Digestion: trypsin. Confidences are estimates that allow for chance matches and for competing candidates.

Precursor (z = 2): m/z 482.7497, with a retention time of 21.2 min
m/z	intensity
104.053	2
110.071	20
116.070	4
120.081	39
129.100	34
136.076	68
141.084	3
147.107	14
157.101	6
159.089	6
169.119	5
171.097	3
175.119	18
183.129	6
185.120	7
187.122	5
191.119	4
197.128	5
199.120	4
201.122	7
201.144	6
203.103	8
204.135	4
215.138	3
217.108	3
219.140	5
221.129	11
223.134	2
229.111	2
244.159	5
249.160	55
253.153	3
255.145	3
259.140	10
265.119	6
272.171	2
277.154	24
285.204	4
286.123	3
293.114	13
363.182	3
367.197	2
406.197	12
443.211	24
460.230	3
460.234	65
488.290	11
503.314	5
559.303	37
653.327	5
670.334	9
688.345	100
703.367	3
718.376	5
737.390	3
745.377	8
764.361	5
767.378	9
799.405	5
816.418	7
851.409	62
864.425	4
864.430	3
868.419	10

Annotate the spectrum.
175.119,y1 +R
363.182,y3 +GM
460.234,y4 +P
559.303,y5 +V
688.345,y6 +E
851.409,y7 +Y
277.154,b2 +IY
406.197,b3 +E
443.211,y4-17
670.334,y6-18
249.160,a2
197.128,VP internal
265.119,YE-28 internal
286.123,PGM internal
293.114,YE internal
104.053,Imm-M
136.076,Imm-Y

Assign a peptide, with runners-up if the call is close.
IYEVPGMR, probability 99%

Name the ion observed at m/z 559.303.
m/z: 559.303 | Ion: y5 | Description: the last 5 residues (VPGMR), charge 1+